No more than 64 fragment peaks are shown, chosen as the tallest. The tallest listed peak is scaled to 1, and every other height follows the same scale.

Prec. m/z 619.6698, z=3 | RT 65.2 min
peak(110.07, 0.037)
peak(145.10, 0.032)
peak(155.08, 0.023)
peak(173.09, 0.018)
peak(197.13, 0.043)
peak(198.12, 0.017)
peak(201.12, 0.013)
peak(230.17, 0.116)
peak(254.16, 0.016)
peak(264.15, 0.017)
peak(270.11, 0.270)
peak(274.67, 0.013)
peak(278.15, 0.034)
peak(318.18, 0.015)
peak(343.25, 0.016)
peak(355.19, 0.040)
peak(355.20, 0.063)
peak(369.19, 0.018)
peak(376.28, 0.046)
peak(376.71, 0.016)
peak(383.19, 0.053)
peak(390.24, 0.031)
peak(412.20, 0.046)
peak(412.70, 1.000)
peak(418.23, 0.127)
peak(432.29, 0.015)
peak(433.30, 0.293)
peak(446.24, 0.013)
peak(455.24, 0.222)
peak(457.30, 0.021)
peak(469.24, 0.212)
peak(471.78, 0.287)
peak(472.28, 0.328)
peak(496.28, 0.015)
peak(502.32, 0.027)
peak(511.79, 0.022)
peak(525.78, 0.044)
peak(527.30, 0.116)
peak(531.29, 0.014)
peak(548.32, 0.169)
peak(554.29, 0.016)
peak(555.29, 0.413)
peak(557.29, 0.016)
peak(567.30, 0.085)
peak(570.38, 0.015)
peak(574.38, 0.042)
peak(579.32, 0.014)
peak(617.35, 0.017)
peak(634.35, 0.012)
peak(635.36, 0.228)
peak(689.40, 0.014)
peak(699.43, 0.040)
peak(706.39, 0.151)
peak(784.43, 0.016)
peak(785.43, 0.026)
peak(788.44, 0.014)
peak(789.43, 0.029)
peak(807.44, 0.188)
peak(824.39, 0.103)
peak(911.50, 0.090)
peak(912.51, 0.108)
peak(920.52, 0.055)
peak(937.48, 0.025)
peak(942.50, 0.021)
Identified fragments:
  412.70 b6 2+
  555.29 b3
  433.30 y2
  270.11 internal-PGD
  635.36 y4
  469.24 b7 2+
  807.44 y6
  548.32 y3
  706.39 y5
  418.23 b2
  230.17 intact tag
  527.30 a3
  824.39 b6
  567.30 b9-H2O 2+
  920.52 y7
  383.19 internal-PGDI
  376.28 y1
  525.78 b8 2+
  355.19 b5 2+
  110.07 imm. H
  278.15 b3 2+
  145.10 internal-TA-CO
  390.24 a2
  789.43 y6-H2O
  937.48 b7
  155.08 internal-PG
  173.09 internal-TA
  617.35 y4-H2O
  318.18 y4 2+
  496.28 internal-PGDIL
  531.29 y3-NH3
  274.67 y3 2+
Peptide: [TMT6plex]-GMHPGDILTASN[Deamidated]GK[TMT6plex]
Certainty: 0.99
Monoisotopic mass: 1855.9868 Da; Precursor error: +0.4 ppm; Explained intensity: 71%; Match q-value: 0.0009; Precursor neutral mass: 1855.988 Da; Order not shown by the fragments: G1-M2, P4-G5

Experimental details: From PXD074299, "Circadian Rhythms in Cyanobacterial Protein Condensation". Biological source: Synechococcus elongatus PCC 7942 = FACHB-805. Digested with trypsin. The spectra come from Orbitrap Fusion Lumos, and fragmentation was by HCD.